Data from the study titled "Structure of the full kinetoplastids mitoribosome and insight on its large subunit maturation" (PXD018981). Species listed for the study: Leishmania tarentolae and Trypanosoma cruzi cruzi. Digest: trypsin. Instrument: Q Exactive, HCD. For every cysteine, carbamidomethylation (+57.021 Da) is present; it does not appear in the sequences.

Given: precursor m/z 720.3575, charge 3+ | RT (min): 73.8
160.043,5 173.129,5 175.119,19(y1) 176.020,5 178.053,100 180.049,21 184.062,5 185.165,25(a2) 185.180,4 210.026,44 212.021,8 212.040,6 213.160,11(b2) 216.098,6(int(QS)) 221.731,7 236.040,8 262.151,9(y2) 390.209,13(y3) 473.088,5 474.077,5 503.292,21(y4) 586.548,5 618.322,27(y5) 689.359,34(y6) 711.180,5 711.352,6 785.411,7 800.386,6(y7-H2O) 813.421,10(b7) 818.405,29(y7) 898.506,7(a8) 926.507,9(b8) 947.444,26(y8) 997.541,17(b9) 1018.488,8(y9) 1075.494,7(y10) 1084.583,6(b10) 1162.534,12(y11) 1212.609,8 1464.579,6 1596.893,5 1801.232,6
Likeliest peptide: IVDQRNSLASGAEEADIQSR
Match probability: 90%
Modified residues: none; Molecular formula: C87H147N29O35; Cleavages seen: 14 of 19; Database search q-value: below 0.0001; From protein: A-kinase anchor protein 7-like phosphoesterase domain-containing protein (LtaPh_3207000, A0A640KNW8); Species: Leishmania tarentolae; Observed mass: 2158.051 Da